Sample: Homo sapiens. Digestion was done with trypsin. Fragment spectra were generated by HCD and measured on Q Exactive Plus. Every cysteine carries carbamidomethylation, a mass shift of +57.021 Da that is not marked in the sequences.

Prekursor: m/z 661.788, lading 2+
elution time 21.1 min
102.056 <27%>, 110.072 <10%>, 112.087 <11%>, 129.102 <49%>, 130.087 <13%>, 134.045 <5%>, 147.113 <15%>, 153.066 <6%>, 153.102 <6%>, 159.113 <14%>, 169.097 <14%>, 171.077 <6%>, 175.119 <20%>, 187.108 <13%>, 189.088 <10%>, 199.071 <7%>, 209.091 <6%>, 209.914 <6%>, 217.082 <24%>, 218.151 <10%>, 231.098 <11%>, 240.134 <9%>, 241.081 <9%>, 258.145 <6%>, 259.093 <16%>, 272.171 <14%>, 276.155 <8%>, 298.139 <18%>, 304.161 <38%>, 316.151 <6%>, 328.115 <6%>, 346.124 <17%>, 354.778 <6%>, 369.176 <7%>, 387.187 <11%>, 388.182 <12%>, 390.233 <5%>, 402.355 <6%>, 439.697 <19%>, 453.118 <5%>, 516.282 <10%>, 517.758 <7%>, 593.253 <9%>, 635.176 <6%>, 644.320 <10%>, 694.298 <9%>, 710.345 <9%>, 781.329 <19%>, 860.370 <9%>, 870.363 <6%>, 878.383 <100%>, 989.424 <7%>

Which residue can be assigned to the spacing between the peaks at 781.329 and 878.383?
The separation is 97.054, consistent with proline (P) at residue mass 97.053.

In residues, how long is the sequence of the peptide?
Residue count: 12.

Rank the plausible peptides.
{"VSEEPSTSSDER": "99%"}

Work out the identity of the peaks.
102.06 [imm. E], 112.09 [imm. R-NH3], 159.11 [a2], 169.10 [b2-H2O], 171.08 [ST-H2O internal], 175.12 [y1], 187.11 [b2], 189.09 [ST internal], 199.07 [SE-H2O internal], 217.08 [SE internal], 231.10 [EE-CO internal], 241.08 [EE-H2O internal], 259.09 [EE internal], 298.14 [b3-H2O], 304.16 [y2], 316.15 [b3], 328.12 [SEE-H2O internal], 346.12 [SEE internal], 439.70 [y8^2+], 593.25 [y5], 694.30 [y6], 781.33 [y7], 860.37 [y8-H2O], 878.38 [y8], 989.42 [y9-H2O]